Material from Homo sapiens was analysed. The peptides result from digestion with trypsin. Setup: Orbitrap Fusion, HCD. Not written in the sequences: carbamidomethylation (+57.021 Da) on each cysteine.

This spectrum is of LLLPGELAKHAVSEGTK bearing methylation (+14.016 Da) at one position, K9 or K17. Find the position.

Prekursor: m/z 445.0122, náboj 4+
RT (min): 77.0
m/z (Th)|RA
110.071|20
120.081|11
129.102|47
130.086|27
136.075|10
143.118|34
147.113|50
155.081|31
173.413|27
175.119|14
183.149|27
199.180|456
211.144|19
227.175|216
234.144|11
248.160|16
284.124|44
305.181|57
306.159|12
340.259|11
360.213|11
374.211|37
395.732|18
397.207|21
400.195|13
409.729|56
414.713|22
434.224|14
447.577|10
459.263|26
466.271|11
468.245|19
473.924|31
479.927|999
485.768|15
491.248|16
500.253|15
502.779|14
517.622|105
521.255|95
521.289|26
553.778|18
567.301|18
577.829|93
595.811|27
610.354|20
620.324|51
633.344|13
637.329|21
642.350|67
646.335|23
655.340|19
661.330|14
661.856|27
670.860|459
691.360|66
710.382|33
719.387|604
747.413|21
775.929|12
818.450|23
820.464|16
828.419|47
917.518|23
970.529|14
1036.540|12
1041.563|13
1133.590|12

The ions y3 at 305.181, y5 at 521.255 and y7 at 691.360 fit K9 and not K17. The modification is located at K9, i.e. LLLPGELAK[+14.0157]HAVSEGTK.

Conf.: fairly high, 90%
Interpreted peaks:
110.071 → immonium H
129.102 → y1-H2O
130.086 → y1-NH3
147.113 → y1
155.081 → internal-PG
183.149 → internal-LP-CO
199.180 → a2
211.144 → internal-LP
227.175 → b2
248.160 → y2
284.124 → internal-PGE
305.181 → y3
340.259 → b3
397.207 → internal-LPGE
414.713 → y8++
434.224 → y4
447.577 → y13+++
468.245 → internal-PGELA
479.927 → y14+++
485.768 → y9++
517.622 → y15+++
521.255 → y5
521.289 → y10++
577.829 → y11++
610.354 → internal-PGELAK[+14.0157]
620.324 → y6
633.344 → y12-H2O++
642.350 → y12++
661.856 → y13-H2O++
670.860 → y13++
691.360 → y7
710.382 → y14-H2O++
719.387 → y14++
775.929 → y15++
828.419 → y8
970.529 → y9
1041.563 → y10